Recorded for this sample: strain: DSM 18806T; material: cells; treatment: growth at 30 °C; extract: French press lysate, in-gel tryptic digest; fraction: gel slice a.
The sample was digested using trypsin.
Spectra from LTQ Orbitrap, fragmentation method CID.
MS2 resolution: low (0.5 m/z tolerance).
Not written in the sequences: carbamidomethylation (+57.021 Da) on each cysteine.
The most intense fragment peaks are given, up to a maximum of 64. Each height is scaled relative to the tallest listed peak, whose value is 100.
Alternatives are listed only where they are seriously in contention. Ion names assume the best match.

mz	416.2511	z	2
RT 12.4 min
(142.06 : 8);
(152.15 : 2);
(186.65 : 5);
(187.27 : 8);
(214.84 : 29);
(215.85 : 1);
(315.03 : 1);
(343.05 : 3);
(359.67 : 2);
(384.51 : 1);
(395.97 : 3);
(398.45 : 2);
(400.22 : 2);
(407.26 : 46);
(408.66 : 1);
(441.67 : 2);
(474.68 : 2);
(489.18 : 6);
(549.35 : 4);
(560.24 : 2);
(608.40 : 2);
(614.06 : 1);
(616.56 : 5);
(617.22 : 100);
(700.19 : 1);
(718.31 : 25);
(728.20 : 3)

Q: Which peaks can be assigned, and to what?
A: y5 (489.18); y6 +A (560.24); y7 +G (617.22); y8 +T (718.31); b2 +IT (214.84); b4 +GA (343.05); p-H2O++ (407.26)

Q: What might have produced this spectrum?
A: ITGAGTIAK
Match probability: 0.99

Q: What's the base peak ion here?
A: The ion y7 accounts for m/z 617.22: the last 7 residues (GAGTIAK), charge 1+.